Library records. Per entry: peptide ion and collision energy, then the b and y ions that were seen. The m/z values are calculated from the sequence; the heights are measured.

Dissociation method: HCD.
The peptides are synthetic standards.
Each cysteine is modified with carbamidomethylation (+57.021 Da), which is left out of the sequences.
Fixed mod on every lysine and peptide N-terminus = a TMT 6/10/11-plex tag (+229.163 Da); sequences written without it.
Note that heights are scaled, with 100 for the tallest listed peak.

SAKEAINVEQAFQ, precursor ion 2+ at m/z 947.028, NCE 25
147.076 (5) = y1
294.145 (10) = y2
317.202 (1) = b1
365.182 (3) = y3
493.241 (4) = y4
529.834 (2) = b6++
586.856 (6) = b7++
622.283 (2) = y5
636.390 (11) = b8++
700.911 (18) = b9++
745.497 (1) = b3
764.940 (46) = b10++
800.459 (100) = b11++
835.394 (2) = y7
873.993 (78) = b12++
945.577 (4) = b5
1058.661 (6) = b6
1172.704 (3) = b7
1271.772 (5) = b8
1400.815 (4) = b9
1528.874 (2) = b10
1599.911 (3) = b11

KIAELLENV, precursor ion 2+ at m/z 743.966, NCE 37
118.086 (3) = y1
232.129 (11) = y2
361.172 (1) = y3
450.800 (100) = b4++
507.342 (98) = b5++
563.884 (59) = b6++
587.428 (11) = b1
628.405 (56) = b7++
685.426 (18) = b8++
700.512 (5) = b2
771.549 (6) = b3
900.592 (18) = b4
1013.676 (13) = b5
1126.760 (6) = b6
1255.803 (5) = b7

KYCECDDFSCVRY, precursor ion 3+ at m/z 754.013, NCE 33
182.081 (19) = y1
294.218 (19) = b1++
338.182 (6) = y2
375.749 (6) = b2++
437.251 (2) = y3
455.765 (12) = b3++
520.286 (19) = b4++
587.428 (25) = b1
597.281 (3) = y4
600.301 (9) = b5++
657.815 (44) = b6++
684.313 (13) = y5
715.328 (100) = b7++
788.862 (17) = b8++
831.382 (40) = y6
832.378 (26) = b9++
910.522 (6) = b3
912.394 (10) = b10++
946.409 (20) = y7
961.928 (4) = b11++
1061.436 (5) = y8
1221.466 (6) = y9

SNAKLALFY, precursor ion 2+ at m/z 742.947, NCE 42
182.081 (3) = y1
317.202 (14) = b1
329.150 (6) = y2
430.274 (55) = b4++
431.245 (18) = b2
486.816 (77) = b5++
502.282 (24) = b3
522.334 (100) = b6++
578.876 (23) = b7++
652.411 (3) = b8++
859.540 (13) = b4
972.624 (9) = b5
983.613 (2) = y6
1043.661 (4) = b6

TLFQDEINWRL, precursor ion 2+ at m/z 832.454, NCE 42
132.102 (4) = y1
288.203 (18) = y2
331.218 (100) = b1
444.302 (74) = b2
474.282 (23) = y3
588.325 (44) = y4
591.370 (52) = b3
701.409 (43) = y5
719.429 (27) = b4
830.452 (64) = y6
834.456 (94) = b5
945.479 (16) = y7
963.498 (69) = b6
1073.537 (12) = y8
1076.583 (13) = b7
1190.625 (14) = b8
1220.606 (31) = y9
1333.690 (12) = y10
1376.705 (7) = b9

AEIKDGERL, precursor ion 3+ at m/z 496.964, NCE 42
132.102 (7) = y1
288.203 (25) = y2
301.207 (21) = b1
417.246 (4) = y3
430.250 (50) = b2
450.800 (28) = b4++
473.780 (13) = y6++
474.267 (100) = y4
508.313 (88) = b5++
530.322 (9) = y7++
536.824 (27) = b6++
543.334 (13) = b3
589.294 (7) = y5
594.843 (6) = y8++
601.345 (43) = b7++
946.552 (2) = y6

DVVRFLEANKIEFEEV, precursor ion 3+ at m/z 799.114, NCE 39
118.086 (29) = y1
345.197 (100) = b1
350.221 (45) = b4++
423.755 (8) = b5++
444.266 (69) = b2
480.297 (10) = b6++
543.334 (57) = b3
544.819 (35) = b7++
580.337 (8) = b8++
637.359 (23) = b9++
699.435 (6) = b4
815.988 (18) = b10++
846.503 (7) = b5
872.530 (11) = b11++
937.051 (18) = b12++
959.588 (7) = b6
1026.072 (8) = y15++
1088.630 (15) = b7
1273.710 (25) = b9

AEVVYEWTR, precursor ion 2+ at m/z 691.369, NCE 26
175.119 (41) = y1
301.207 (20) = b1
430.250 (38) = b2
462.246 (56) = y3
529.318 (25) = b3
628.387 (39) = b4
754.352 (10) = y5
791.450 (21) = b5
853.420 (19) = y6
920.493 (100) = b6
952.489 (32) = y7
1081.531 (24) = y8
1106.572 (23) = b7
1207.620 (19) = b8

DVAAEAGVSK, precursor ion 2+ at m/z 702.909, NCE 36
345.197 (100) = b1
376.276 (36) = y1
444.266 (65) = b2
463.308 (65) = y2
515.303 (69) = b3
562.376 (17) = y3
586.340 (56) = b4
619.398 (60) = y4
690.435 (76) = y5
715.382 (82) = b5
786.419 (41) = b6
819.477 (37) = y6
843.441 (40) = b7
890.514 (43) = y7
942.509 (35) = b8
961.552 (48) = y8
1029.541 (13) = b9
1060.620 (27) = y9

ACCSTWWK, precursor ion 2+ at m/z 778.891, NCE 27
301.207 (50) = b1
376.276 (100) = y1
461.238 (25) = b2
562.355 (69) = y2
621.269 (18) = b3
708.301 (21) = b4
748.434 (33) = y3
809.348 (42) = b5
849.482 (19) = y4
936.514 (20) = y5
995.428 (45) = b6
1096.545 (15) = y6
1181.507 (29) = b7
1256.575 (31) = y7